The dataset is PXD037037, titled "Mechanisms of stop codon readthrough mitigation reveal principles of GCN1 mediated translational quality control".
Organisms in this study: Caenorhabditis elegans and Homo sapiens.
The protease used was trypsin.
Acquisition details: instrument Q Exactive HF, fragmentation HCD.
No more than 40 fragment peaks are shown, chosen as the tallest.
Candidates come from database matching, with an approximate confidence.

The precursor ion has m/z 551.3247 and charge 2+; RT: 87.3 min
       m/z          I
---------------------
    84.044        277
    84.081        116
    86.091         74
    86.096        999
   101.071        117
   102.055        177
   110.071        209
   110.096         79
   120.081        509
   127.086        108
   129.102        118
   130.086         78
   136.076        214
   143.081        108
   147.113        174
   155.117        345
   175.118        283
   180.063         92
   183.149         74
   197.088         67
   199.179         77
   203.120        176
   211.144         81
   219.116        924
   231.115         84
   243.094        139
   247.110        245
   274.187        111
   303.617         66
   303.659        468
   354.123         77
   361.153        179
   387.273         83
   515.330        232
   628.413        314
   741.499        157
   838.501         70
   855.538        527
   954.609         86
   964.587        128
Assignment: M(+15.99)VNLLQIVR
ID confidence: 0.99
PTMs: oxidation on M1; Molecular formula: C48H88N14O13S; Error: -2.5 ppm; Share of listed intensity explained: 55%; Organism: Homo sapiens
Marked peaks: 84.044 imm Q-NH3 | 86.096 imm L/I | 101.071 imm Q | 175.118 y1 | 219.116 a2 | 247.110 b2 | 274.187 y2 | 361.153 b3 | 387.273 y3 | 515.330 y4 | 628.413 y5 | 741.499 y6 | 838.501 y7-NH3 | 855.538 y7 | 954.609 y8